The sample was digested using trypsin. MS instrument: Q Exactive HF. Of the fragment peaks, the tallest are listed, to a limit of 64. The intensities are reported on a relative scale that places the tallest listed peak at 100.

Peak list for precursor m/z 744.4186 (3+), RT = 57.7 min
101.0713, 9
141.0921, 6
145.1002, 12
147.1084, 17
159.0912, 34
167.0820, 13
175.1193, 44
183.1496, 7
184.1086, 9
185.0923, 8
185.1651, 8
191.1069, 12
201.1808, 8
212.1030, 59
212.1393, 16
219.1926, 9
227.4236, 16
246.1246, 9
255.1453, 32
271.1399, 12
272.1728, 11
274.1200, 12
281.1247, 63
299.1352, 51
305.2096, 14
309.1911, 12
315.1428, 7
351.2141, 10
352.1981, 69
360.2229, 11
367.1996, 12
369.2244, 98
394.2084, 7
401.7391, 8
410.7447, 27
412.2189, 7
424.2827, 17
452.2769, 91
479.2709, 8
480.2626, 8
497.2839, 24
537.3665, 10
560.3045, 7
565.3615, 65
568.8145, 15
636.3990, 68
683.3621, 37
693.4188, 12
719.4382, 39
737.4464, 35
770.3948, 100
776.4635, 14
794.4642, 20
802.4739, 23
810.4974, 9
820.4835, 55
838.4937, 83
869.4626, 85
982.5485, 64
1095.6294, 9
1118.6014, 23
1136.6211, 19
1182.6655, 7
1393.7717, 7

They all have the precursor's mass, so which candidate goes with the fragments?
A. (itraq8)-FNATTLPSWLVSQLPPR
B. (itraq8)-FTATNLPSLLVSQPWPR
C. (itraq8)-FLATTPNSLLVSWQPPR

Choose C, (itraq8)-FLATTPNSLLVSWQPPR. How many b and y ions does each candidate match? 7 for A, 10 for B and 17 for C.

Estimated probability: 99%
Matched peaks:
y1: 175.12
y2: 272.17
y3: 369.22
y4: 497.28
y5: 683.36
y6: 770.39
y7: 869.46
y8: 982.55
y9: 1095.63
y10: 1182.67
y12: 1393.77
b1: 452.28
b2: 565.36
b3: 636.40
b4: 737.45
b5: 838.49
b8: 1136.62
y2-NH3: 255.15
y3-H2O: 351.21
y3-NH3: 352.20
y4-H2O: 479.27
y4-NH3: 480.26
b4-H2O: 719.44
b5-H2O: 820.48
b8-H2O: 1118.60
a1: 424.28
a2: 537.37
a5: 810.50
internal PN-CO: 184.11
internal PN: 212.10
internal SW-CO: 246.12
internal SW: 274.12
internal PNS-H2O: 281.12
internal PNS: 299.14
internal WQ: 315.14
internal PNSL: 412.22
immonium Q: 101.07
immonium W: 159.09